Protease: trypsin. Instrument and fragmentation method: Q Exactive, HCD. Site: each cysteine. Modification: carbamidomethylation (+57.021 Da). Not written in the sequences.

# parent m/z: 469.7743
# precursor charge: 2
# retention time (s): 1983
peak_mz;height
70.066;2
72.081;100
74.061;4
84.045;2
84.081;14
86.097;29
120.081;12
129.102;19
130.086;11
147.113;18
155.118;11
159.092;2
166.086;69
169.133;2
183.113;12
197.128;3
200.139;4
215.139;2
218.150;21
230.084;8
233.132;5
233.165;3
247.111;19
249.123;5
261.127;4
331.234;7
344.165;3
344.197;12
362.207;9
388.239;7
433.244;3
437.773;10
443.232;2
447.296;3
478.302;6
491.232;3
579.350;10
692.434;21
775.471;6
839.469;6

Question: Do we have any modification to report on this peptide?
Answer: Yes. To report: oxidation on M2.

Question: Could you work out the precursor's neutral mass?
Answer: 937.534 Da = 2 × (m/z − 1.00728).

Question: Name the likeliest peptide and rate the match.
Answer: VM[Oxidation]LTFIAK
Confidence: firm, 99%

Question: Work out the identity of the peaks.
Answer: 72.081 = Imm-V, 74.061 = Imm-T, 84.081 = Imm-K-NH3, 86.097 = Imm-L/I, 120.081 = Imm-F, 129.102 = y1-H2O, 130.086 = y1-NH3, 147.113 = y1, 183.113 = b2-CH4SO, 197.128 = internal-LT-H2O, 200.139 = y2-H2O, 215.139 = internal-LT, 218.150 = y2, 233.132 = internal-M[Oxidation]L-CO, 247.111 = b2, 249.123 = internal-TF, 261.127 = internal-M[Oxidation]L, 331.234 = y3, 344.197 = internal-LTF-H2O, 362.207 = internal-LTF, 433.244 = internal-TFIA, 437.773 = precursor-CH4SO^2, 443.232 = b4-H2O, 478.302 = y4, 579.350 = y5, 692.434 = y6, 775.471 = y7-CH4SO, 839.469 = y7